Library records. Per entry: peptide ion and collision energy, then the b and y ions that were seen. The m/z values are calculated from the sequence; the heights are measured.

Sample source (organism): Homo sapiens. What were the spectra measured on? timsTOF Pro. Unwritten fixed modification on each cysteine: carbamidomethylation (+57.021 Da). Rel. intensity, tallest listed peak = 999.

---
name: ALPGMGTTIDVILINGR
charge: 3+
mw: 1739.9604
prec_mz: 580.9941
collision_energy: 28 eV
data:
  346.183: 294  # y3
  459.267: 657  # y4
  470.243: 593  # b5
  572.352: 999  # y5
  685.436: 582  # y6
  778.927: 289  # y15^2
  784.504: 507  # y7
  842.444: 160  # b9
  899.531: 251  # y8
  1056.539: 369  # b11
  1113.663: 256  # y10
  1271.732: 337  # y12

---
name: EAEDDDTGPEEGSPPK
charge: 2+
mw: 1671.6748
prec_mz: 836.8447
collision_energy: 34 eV
data:
  330.130: 471  # b3
  341.218: 999  # y3
  428.250: 640  # y4
  445.157: 887  # b4
  485.272: 685  # y5
  560.183: 662  # b5
  614.314: 152  # y6
  675.210: 123  # b6
  743.357: 505  # y7
  776.258: 348  # b7
  833.280: 533  # b8
  840.410: 303  # y8
  897.431: 741  # y9
  998.479: 213  # y10
  1188.417: 735  # b11
  1228.533: 247  # y12

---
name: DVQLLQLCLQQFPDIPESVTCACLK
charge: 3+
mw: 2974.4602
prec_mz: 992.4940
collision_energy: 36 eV
data:
  343.161: 697  # b3
  420.228: 439  # y3
  456.245: 515  # b4
  569.329: 924  # b5
  582.773: 999  # y10^2
  639.315: 855  # y11^2
  697.388: 484  # b6
  745.355: 371  # y13^2
  752.343: 590  # y6
  810.472: 613  # b7
  818.889: 833  # y14^2
  851.411: 575  # y7
  882.918: 674  # y15^2
  946.948: 916  # y16^2
  970.503: 424  # b8
  1003.490: 386  # y17^2
  1067.486: 598  # y9
  1083.505: 681  # y18^2
  1083.587: 750  # b9
  1164.539: 628  # y10
  1204.076: 83  # y20^2
  1211.645: 242  # b10
  1260.618: 712  # y21^2
  1489.703: 333  # y13

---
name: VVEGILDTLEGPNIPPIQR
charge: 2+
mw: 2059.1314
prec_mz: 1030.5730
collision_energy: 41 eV
data:
  610.367: 999  # y5
  611.376: 815  # b6
  723.451: 643  # y6
  726.403: 643  # b7
  991.568: 976  # y9
  1069.578: 723  # b10
  1120.611: 241  # y10
  1126.599: 586  # b11
  1449.770: 218  # y13

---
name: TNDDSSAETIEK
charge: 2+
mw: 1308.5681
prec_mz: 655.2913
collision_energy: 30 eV
data:
  276.155: 870  # y2
  446.152: 749  # b4
  490.287: 546  # y4
  533.184: 943  # b5
  777.399: 407  # y7
  820.296: 305  # b8
  864.431: 564  # y8
  979.458: 999  # y9
  1094.485: 537  # y10

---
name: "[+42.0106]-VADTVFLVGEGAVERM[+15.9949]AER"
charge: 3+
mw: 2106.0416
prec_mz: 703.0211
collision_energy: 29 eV
data:
  375.199: 815  # y3
  489.245: 912  # y8^2
  517.756: 698  # y9^2
  582.277: 999  # y10^2
  790.398: 766  # y14^2
  977.483: 524  # y8
  1034.505: 320  # y9

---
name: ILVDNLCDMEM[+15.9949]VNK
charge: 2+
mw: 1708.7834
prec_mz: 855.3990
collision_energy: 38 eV
data:
  441.271: 829  # b4
  507.260: 599  # y4
  555.314: 999  # b5
  636.302: 859  # y5
  668.398: 579  # b6
  882.370: 519  # y7
  943.455: 559  # b8
  1042.400: 90  # y8
  1203.538: 490  # b10
  1384.554: 240  # y11

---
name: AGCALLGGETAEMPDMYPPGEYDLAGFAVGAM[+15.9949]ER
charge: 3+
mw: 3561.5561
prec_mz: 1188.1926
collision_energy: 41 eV
data:
  451.197: 363  # y3
  473.218: 540  # b5
  522.234: 170  # y4
  579.255: 303  # y5
  708.335: 999  # y13^2
  749.361: 474  # y7
  896.429: 584  # y8
  898.420: 969  # y17^2
  953.451: 400  # y9
  1001.472: 740  # b11
  1130.515: 340  # b12
  1217.032: 503  # y22^2

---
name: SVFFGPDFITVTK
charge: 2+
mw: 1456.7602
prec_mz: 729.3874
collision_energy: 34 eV
data:
  248.160: 391  # y2
  334.176: 999  # b3
  448.277: 438  # y4
  481.245: 434  # b4
  538.266: 163  # b5
  561.361: 329  # y5
  708.429: 369  # y6
  920.509: 221  # y8
  977.530: 796  # y9
  1124.599: 311  # y10
  1271.667: 123  # y11

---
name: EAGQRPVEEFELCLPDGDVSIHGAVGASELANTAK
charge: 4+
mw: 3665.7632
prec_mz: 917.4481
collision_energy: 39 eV
data:
  636.796: 674  # b11^2
  693.338: 615  # b12^2
  763.402: 384  # y16^2
  773.354: 219  # b13^2
  812.936: 561  # y17^2
  898.961: 999  # y19^2
  961.495: 455  # y10
  996.474: 360  # b9
  1005.000: 290  # y21^2
  1061.542: 609  # y22^2
  1141.558: 556  # y23^2

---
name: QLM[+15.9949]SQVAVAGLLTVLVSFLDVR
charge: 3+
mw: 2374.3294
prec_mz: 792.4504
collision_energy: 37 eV
data:
  274.187: 238  # y2
  604.276: 238  # b5
  649.367: 391  # y5
  703.344: 671  # b6
  736.399: 755  # y6
  774.381: 943  # b7
  835.467: 999  # y7
  873.450: 84  # b8
  944.487: 692  # b9
  948.551: 747  # y8
  950.567: 482  # y18^2
  1001.508: 210  # b10
  1047.620: 349  # y9
  1114.593: 433  # b11
  1148.667: 286  # y10

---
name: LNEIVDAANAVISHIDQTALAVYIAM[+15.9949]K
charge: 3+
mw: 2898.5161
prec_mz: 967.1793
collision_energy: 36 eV
data:
  357.177: 413  # b3
  470.261: 999  # b4
  569.329: 611  # b5
  641.333: 966  # y5
  740.401: 487  # y6
  826.430: 446  # b8
  838.937: 528  # y15^2
  940.473: 429  # b9
  1166.104: 611  # y22^2
  1272.181: 603  # y24^2
  1393.723: 305  # y26^2